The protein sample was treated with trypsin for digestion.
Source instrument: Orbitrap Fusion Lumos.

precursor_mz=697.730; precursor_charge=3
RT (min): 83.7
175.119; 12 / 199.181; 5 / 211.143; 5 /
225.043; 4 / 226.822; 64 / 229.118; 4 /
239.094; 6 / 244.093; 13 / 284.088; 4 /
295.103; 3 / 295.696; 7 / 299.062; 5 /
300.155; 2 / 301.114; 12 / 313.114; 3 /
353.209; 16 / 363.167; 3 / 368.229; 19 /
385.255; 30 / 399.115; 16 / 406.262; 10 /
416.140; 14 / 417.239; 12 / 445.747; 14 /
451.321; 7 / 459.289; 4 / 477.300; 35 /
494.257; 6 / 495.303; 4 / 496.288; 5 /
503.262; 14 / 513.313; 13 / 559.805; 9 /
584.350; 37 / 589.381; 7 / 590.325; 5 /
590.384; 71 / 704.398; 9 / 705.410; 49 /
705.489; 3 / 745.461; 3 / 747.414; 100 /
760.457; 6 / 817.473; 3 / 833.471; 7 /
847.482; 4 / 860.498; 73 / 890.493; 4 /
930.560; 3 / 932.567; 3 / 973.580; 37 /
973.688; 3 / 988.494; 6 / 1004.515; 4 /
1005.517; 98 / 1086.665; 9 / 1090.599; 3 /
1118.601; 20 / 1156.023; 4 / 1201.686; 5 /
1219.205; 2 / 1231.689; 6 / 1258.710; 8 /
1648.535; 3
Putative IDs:
#1 (tmtpro)-TALDQGDLLLYAQPIR, confident, 99%
Elemental formula: C88[13C]7H156N22[15N]2O28; Intensity explained: 74%; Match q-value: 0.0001; Neutral mass: 2090.168 Da; Residues whose order the peaks leave open: P14-I15
Peak annotations:
175.119: y1+
211.143: int. PI
229.118: int. LD
244.093: int. DQ
300.155: int. ALD
301.114: int. DQG
363.167: int. YAQ
368.229: y3-NH3+
385.255: y3+
406.262: b1+
416.140: int. DQGD
459.289: b2-H2O+
477.300: b2+
495.303: y4-H2O+
496.288: y4-NH3+
513.313: y4+
584.350: y5+
590.384: b3+
705.410: b4+
747.414: y6+
833.471: b5+
860.498: y7+
890.493: b6+
973.580: y8+
988.494: b7-NH3+
1005.517: b7+
1086.665: y9+
1090.599: a8+
1118.601: b8+
1201.686: y10+
1231.689: b9+
1258.710: y11+